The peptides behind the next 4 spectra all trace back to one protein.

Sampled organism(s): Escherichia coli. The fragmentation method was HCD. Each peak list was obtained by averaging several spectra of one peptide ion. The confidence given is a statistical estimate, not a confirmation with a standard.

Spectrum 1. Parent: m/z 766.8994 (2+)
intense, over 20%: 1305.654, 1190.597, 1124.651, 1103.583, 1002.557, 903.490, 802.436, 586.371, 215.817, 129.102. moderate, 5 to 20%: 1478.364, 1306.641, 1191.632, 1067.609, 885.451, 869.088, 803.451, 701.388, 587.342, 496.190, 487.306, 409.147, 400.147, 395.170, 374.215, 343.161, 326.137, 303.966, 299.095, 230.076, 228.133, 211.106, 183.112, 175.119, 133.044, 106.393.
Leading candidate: LNDSTVTTDVIAQR [confident]
Fragment ions:
  175.119 y1 +R
  374.215 y3 +AQ
  487.306 y4 +I
  586.371 y5 +V
  701.388 y6 +D
  802.436 y7 +T
  903.490 y8 +T
  1002.557 y9 +V
  1103.583 y10 +T
  1190.597 y11 +S
  1305.654 y12 +D
  228.133 b2 +LN
  343.161 b3 +D
  885.451 y8-H2O
  211.106 b2-NH3
  326.137 b3-NH3
  230.076 internal-ND
  803.451 y7 isotope
  1306.641 y12 isotope

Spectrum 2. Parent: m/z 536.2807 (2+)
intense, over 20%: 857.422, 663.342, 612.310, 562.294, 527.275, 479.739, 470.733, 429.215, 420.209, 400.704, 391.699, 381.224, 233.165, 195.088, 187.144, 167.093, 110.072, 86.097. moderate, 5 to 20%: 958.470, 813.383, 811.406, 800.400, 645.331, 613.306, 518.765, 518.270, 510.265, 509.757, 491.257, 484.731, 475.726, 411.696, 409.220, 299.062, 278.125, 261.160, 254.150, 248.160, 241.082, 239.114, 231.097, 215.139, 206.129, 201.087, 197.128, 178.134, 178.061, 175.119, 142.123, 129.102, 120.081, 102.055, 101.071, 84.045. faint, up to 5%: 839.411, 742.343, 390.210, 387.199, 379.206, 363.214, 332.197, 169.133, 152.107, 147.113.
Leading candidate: LTGHTATNTR [confident]
Fragment ions:
  175.119 y1 +R
  390.210 y3 +NT
  491.257 y4 +T
  562.294 y5 +A
  663.342 y6 +T
  800.400 y7 +H
  400.704 y7++
  857.422 y8 +G
  429.215 y8++
  958.470 y9 +T
  479.739 y9++
  215.139 b2 +LT
  409.220 b4 +GH
  510.265 b5 +T
  645.331 y6-H2O
  391.699 y7-H2O++
  839.411 y8-H2O
  420.209 y8-H2O++
  470.733 y9-H2O++
  197.128 b2-H2O
  254.150 b3-H2O
  187.144 a2
  381.224 a4
  527.275 parent-H2O++
  167.093 internal-GH-CO
  195.088 internal-GH
  239.114 internal-HT
  86.097 L/I immonium
  110.072 H immonium

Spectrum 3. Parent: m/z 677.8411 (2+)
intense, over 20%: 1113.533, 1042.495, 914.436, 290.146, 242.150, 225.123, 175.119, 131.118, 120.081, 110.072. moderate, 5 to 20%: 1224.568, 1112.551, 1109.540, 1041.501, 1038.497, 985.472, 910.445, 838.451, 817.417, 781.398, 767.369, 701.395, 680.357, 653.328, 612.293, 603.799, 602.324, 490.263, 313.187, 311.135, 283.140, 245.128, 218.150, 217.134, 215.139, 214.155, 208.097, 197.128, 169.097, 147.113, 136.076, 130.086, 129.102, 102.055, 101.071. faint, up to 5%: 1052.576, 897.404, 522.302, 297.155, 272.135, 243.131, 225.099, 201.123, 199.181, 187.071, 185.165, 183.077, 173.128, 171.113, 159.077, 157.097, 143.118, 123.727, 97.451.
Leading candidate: LQAGAFNYSLN[Deamidated]R [confident]
Fragment ions:
  175.119 y1 +R
  290.146 y2 +N[Deamidated]
  490.263 y4 +SL
  653.328 y5 +Y
  767.369 y6 +N
  914.436 y7 +F
  985.472 y8 +A
  1042.495 y9 +G
  1113.533 y10 +A
  242.150 b2 +LQ
  313.187 b3 +A
  272.135 y2-H2O
  897.404 y7-NH3
  1224.568 y11-NH3
  612.293 y11-H2O++
  225.123 b2-NH3
  214.155 a2
  173.128 internal-SL-CO
  201.123 internal-SL
  101.071 Q immonium
  120.081 F immonium
  136.076 Y immonium

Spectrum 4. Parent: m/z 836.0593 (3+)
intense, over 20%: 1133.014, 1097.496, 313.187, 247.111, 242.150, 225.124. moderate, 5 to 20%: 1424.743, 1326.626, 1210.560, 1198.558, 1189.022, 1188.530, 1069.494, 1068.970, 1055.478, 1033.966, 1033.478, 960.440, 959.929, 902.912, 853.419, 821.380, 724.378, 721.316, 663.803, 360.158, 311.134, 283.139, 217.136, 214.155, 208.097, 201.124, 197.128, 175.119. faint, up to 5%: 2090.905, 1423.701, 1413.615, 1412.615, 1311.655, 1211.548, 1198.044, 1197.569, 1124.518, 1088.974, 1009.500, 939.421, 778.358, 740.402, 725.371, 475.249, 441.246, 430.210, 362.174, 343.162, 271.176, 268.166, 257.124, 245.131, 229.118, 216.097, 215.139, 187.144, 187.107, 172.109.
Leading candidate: LQAGAFNYSLN[Deamidated]RDSDESWYLR [confident]
Fragment ions:
  175.119 y1 +R
  724.378 y5
  853.419 y6 +E
  1055.478 y8 +SD
  663.803 y10++ +RD
  721.316 y11++ +N[Deamidated]
  821.380 y13++ +SL
  902.912 y14++ +Y
  959.929 y15++ +N
  1033.478 y16++ +F
  1097.496 y18++ +GA
  1133.014 y19++ +A
  242.150 b2 +LQ
  313.187 b3 +A
  441.246 b5 +GA
  271.176 y2-NH3
  1088.974 y18-NH3++
  1188.530 y20-NH3++
  225.124 b2-NH3
  214.155 a2
  201.124 internal-SL
  229.118 internal-LN[Deamidated]
  257.124 internal-QAG
  725.371 y5 isotope
  960.440 y15++ isotope
  1033.966 y16++ isotope
  1189.022 y20-NH3++ isotope

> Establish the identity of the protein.
Antigen 43 (flu, P39180).

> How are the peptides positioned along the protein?
LTGHTATNTR (352-361), LNDSTVTTDVIAQR (521-534), LQAGAFNYSLNR (681-692), LQAGAFNYSLNRDSDESWYLR (681-701).

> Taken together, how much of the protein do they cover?
Of the 1039 residues in the protein, the peptides cover 45, or 4%.